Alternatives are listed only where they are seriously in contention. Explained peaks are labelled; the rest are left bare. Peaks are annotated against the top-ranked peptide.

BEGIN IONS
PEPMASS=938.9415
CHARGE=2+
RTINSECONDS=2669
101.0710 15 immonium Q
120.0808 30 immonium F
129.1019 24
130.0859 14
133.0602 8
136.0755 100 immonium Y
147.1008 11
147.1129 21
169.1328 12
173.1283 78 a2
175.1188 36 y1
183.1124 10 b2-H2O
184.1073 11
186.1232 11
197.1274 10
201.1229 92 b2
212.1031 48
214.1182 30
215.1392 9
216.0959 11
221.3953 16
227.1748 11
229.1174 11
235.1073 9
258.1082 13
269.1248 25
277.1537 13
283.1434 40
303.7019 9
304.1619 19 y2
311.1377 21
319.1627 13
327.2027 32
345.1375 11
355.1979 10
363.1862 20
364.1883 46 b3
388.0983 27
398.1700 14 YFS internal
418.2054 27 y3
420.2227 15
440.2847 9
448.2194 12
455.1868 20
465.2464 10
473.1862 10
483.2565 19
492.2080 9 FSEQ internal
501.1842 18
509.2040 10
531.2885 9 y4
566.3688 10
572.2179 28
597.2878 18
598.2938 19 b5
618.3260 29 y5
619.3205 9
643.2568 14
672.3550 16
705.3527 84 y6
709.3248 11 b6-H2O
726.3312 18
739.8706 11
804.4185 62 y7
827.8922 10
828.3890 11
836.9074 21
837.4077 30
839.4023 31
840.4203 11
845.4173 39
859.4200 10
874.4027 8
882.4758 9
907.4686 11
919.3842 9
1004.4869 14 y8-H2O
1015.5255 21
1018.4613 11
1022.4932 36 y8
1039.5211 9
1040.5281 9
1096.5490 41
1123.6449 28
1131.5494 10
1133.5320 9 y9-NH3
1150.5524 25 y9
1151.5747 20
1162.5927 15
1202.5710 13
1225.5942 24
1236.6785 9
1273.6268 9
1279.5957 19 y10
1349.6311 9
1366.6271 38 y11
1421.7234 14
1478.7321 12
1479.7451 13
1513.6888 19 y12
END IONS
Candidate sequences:
  TVYFSEQW[Dioxidation]VSSLNER [90%]
Modified residues: dioxidation on W8
Chemical formula: C83H121N21O29
Calculated mass: 1875.8639 Da
Matched intensity: 41%
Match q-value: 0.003
Source protein: Kinesin-like protein KIF11 (KIF11, P52732)
Precursor neutral mass: 1875.868 Da

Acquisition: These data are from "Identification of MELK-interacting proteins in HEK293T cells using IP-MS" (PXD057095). The sample was obtained from Homo sapiens. Protein digestion was performed with trypsin. Acquisition details: instrument Q Exactive HF, fragmentation HCD.